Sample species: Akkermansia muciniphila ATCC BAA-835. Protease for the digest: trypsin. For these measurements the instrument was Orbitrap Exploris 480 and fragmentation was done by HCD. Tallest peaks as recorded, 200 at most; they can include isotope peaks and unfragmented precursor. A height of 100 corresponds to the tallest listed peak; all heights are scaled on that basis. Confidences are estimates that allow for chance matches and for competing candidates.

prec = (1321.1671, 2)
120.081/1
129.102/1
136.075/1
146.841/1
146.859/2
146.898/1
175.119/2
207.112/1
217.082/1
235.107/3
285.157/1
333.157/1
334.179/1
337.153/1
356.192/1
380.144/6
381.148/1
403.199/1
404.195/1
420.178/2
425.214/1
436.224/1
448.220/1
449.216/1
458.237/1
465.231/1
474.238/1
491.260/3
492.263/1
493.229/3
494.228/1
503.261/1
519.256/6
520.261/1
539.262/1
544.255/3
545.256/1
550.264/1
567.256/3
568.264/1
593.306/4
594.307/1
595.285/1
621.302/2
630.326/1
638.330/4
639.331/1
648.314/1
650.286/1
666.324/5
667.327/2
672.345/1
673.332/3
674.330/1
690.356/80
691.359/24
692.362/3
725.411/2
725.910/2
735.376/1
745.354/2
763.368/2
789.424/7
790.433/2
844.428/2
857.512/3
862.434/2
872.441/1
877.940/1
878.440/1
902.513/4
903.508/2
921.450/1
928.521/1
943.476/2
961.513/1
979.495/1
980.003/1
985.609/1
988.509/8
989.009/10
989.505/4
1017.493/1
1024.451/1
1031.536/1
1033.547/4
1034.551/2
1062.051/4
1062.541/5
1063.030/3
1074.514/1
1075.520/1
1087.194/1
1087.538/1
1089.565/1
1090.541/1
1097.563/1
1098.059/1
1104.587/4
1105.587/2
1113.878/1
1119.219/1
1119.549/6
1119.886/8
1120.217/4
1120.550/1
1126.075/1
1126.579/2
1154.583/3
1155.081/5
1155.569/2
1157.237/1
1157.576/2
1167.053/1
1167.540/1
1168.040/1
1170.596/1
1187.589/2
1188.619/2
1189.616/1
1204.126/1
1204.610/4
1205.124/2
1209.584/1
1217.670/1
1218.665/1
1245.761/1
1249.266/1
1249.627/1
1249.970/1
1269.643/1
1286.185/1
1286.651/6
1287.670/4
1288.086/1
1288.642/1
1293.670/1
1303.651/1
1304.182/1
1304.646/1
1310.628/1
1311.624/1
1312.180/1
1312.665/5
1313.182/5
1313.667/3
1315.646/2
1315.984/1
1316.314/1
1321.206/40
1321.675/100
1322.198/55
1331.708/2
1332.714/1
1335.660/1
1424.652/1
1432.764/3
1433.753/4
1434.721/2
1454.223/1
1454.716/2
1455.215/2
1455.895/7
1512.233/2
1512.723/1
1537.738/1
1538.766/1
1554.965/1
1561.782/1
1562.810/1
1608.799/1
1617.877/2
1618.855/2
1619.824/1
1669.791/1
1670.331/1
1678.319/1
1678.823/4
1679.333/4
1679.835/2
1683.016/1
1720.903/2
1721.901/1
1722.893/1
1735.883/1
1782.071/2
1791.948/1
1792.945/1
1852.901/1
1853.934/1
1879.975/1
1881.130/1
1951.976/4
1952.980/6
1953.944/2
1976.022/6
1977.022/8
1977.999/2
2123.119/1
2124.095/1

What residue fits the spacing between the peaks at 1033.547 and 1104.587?
The step is 71.040; alanine (A) has residue mass 71.037 and matches it.

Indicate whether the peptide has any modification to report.
No, there is none to report.

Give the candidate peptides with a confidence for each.
AYVGGAFPSACGKTNLAMLVPPASYR, very high, 99%

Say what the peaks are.
690.356 y6, 691.359 y6 iso1, 989.009 y19²⁺ iso1, 988.509 y19²⁺, 1977.022 y19 iso1, 789.424 y7, 1976.022 y19, 519.256 b6, 1952.980 b20 iso1, 1155.081 y23²⁺ iso1, 666.324 b7, 1312.665 prec-NH3²⁺, 1104.587 y10, 989.505 y19²⁺ iso2, 1951.976 b20, 902.513 y8, 593.306 y5, 1062.051 y20²⁺, 1033.547 y9, 638.330 a7, 673.332 y6-NH3, 1154.583 y23²⁺, 1432.764 y13, 491.260 a6, 692.362 y6 iso2, 544.255 internal PSACGK, 235.107 b2, 1105.587 y10 iso1, 1034.551 y9 iso1, 790.433 y7 iso1, 175.119 y1, 763.368 b8, 1617.877 y15, 1126.579 y22²⁺ iso1, 1720.903 y16, 1331.708 y12, 667.327 b7 iso1, 903.508 y8 iso1, 1204.126 y24²⁺, 425.214 y3, 136.075 imm. Y, 1721.901 y16 iso1, 520.261 b6 iso1, 448.220 b5, 1332.714 y12 iso1, 648.314 b7-H2O, 1217.670 y11, 639.331 a7 iso1, 207.112 a2, 674.330 y6-NH3 iso1, 672.345 y6-H2O, 594.307 y5 iso1, 980.003 y19-NH3²⁺, 1126.075 y22²⁺, 1098.059 y21²⁺ iso1, 1537.738 b16, 1852.901 b19, 1024.451 b11, 1218.665 y11 iso1, 492.263 a6 iso1, 1310.628 b14, 921.450 b10, 1097.563 y21²⁺, 403.199 internal AFPS, 333.157 internal GGAF, 285.157 internal VGGA, 1608.799 b17, 1311.624 b14 iso1, 1424.652 b15, 1722.893 y16 iso2, 545.256 internal PSACGK iso1, 1209.584 b13, 120.081 imm. F, 979.495 y19-H2O²⁺, 334.179 b3